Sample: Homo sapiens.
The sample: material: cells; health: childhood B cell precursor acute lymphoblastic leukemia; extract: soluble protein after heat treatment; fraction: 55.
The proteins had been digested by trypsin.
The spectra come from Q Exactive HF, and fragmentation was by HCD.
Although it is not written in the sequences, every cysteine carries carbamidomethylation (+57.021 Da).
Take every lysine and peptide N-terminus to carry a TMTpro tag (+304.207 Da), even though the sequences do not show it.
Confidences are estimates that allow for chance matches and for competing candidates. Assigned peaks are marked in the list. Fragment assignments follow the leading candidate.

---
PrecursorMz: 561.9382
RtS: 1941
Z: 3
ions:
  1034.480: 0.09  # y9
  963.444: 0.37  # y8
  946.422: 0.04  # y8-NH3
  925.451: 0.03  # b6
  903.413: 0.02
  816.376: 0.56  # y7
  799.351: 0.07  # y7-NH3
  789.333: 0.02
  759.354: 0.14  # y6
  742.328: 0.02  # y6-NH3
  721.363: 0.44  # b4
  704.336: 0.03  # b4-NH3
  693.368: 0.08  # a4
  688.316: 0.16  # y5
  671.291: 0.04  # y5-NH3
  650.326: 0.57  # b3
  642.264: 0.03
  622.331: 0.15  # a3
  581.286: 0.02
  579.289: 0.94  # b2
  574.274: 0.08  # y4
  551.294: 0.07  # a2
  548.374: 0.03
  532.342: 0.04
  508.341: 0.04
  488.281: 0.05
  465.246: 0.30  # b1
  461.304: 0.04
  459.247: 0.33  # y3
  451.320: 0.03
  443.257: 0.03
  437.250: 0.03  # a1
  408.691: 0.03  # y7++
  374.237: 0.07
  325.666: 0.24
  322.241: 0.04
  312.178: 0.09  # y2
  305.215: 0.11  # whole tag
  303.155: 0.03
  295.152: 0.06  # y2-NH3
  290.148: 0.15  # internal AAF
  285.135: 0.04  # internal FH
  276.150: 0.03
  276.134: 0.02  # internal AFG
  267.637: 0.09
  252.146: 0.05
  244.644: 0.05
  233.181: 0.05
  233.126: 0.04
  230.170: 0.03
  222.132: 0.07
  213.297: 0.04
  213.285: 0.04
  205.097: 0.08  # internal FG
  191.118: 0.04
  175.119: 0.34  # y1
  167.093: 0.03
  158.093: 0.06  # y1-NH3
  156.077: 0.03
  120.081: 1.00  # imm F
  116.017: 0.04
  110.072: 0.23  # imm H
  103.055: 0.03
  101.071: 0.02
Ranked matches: {"CNAAFGANDFHR": "almost certain"}
Chemical formula: C66[13C]7H107N21[15N]2O21S
Mass error: +1.2 ppm
Intensity explained: 83%
Bond coverage: 11 of 11
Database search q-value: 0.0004
Protein: E3 ubiquitin-protein ligase BRE1A (RNF20, Q5VTR2)
Stretches of unproven order: none